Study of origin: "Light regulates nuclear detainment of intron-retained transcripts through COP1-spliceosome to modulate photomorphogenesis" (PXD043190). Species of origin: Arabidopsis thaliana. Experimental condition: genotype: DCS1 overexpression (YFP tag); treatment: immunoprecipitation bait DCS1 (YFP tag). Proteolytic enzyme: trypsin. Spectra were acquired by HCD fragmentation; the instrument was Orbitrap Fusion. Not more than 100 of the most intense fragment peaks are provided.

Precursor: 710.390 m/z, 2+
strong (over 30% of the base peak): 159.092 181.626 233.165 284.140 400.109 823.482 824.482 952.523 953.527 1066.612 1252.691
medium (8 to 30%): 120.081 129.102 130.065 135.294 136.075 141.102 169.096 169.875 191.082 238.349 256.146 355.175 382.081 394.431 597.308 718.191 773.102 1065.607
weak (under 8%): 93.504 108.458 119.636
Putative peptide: APWLEPLRGPNGL
Probability correct: 0.80
Measured neutral mass: 1418.765 Da
Matched peaks: a2 141.102 | imm(W) 159.092 | b2 169.096 | b3 355.175 | b5 597.308 | y8 823.482 | y8 iso1 824.482 | y9 952.523 | y10 1065.607